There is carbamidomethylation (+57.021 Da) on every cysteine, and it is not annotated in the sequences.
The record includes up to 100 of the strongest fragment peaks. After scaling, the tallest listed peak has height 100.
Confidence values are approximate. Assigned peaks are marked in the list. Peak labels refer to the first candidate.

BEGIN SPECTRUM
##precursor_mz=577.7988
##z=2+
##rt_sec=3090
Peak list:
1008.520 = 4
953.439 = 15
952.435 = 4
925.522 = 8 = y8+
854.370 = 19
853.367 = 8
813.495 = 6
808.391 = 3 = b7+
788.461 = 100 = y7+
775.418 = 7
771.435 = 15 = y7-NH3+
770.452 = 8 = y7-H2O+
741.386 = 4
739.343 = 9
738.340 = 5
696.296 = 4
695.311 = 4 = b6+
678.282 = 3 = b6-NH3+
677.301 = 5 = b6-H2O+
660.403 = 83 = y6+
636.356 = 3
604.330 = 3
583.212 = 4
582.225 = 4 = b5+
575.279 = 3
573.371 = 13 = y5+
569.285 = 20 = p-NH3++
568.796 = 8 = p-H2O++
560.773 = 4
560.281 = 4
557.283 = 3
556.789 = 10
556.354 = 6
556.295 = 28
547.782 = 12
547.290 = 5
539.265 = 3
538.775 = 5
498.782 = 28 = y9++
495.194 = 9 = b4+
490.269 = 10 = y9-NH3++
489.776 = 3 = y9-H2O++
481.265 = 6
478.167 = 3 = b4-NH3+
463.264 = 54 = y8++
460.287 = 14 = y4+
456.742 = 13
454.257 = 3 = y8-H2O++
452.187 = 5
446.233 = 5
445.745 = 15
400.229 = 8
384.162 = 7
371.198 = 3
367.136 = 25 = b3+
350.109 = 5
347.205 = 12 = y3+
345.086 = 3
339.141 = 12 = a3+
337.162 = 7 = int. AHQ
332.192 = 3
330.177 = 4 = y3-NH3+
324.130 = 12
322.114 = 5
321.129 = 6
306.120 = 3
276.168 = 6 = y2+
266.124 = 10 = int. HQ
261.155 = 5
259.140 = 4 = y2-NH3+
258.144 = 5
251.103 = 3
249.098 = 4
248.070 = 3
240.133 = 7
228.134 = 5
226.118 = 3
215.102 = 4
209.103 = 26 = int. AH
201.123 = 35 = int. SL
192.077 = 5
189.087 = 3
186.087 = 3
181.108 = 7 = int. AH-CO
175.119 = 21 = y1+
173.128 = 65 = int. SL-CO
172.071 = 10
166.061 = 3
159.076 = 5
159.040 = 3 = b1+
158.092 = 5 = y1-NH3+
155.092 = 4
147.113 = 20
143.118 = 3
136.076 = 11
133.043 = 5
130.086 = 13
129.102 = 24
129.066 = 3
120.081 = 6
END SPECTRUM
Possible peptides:
1) (carb)-DAHQSLLATR: 0.90
Modifications: carbamylation on the N-terminus
Monoisotopic mass: 1153.5840 Da
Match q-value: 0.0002
Taxon: Homo sapiens

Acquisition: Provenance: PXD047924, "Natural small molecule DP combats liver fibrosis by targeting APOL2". The sample was prepared from Homo sapiens. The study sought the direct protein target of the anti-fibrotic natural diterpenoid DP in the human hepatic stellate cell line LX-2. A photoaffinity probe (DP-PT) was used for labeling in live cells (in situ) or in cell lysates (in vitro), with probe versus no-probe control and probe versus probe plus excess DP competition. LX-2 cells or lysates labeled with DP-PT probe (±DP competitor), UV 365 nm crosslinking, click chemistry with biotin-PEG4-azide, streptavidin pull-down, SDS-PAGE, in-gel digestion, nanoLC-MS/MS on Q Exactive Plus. Conditions of this sample: strain: LX-2; material: hepatic stellate cells (live-cell labeling); comparison: 20 µM DP-PT probe versus 20 µM DP-PT probe plus 100 µM DP. The enzyme used for digestion was trypsin. Acquired with HCD fragmentation.